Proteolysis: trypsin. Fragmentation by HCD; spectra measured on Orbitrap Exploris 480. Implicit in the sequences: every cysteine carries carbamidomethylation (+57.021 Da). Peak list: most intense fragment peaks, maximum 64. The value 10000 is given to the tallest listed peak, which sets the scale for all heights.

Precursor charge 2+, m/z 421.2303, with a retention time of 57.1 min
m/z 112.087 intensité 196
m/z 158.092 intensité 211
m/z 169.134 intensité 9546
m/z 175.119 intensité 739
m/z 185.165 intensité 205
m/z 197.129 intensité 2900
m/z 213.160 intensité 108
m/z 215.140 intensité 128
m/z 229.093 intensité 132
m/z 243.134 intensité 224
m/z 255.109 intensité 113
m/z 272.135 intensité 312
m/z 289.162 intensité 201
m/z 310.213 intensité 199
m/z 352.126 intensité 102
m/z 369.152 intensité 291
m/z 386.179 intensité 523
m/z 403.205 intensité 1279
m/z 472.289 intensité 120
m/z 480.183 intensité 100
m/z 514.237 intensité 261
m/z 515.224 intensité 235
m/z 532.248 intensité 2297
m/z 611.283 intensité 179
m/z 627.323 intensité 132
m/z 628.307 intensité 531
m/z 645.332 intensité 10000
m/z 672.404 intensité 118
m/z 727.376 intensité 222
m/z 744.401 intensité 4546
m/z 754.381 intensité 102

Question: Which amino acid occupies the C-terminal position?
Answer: Arginine, symbol R.

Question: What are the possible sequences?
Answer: PVLENNR (confidence 99%)

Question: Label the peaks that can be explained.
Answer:
| m/z | ion |
|---|---|
| 175.119 | y(1) |
| 289.162 | y(2) |
| 403.205 | y(3) |
| 532.248 | y(4) |
| 645.332 | y(5) |
| 744.401 | y(6) |
| 197.129 | b(2) |
| 310.213 | b(3) |
| 158.092 | y(1)-NH3 |
| 272.135 | y(2)-NH3 |
| 386.179 | y(3)-NH3 |
| 514.237 | y(4)-H2O |
| 515.224 | y(4)-NH3 |
| 627.323 | y(5)-H2O |
| 628.307 | y(5)-NH3 |
| 727.376 | y(6)-NH3 |
| 169.134 | a(2) |
| 185.165 | internal VL-CO |
| 213.160 | internal VL |
| 215.140 | internal LE-CO |
| 229.093 | internal NN |
| 243.134 | internal LE |
| 112.087 | immonium R-NH3 |